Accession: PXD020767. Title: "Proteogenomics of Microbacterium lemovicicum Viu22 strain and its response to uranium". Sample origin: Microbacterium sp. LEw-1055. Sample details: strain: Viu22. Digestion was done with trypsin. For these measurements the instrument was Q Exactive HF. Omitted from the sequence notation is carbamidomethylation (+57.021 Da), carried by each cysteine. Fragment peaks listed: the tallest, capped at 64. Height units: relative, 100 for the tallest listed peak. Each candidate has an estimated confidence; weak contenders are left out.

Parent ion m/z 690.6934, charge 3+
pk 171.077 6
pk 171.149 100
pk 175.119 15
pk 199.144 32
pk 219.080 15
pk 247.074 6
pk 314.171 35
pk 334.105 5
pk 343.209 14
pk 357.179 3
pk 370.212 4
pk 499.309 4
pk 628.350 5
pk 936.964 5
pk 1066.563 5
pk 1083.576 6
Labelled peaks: a2 at 171.15, b3 at 314.17, b2 at 199.14, y1 at 175.12, int MS at 219.08, y3 at 343.21, int DM at 247.07, int DMS at 334.11, y5 at 628.35, y10-NH3 at 1066.56, y4 at 499.31, int DLGA at 357.18
Candidate: VVDMSDLGAVAAALEERPAR (fairly high, 90%)
Mods: none
Chemical formula: C87H148N26O30S
Calculated monoisotopic mass: 2069.0575 Da
Intensity explained: 92%
Cleavages seen: 6 of 19
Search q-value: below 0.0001
Neutral mass: 2069.058 Da
Residues the ladder does not order: M4-E15, P18-A19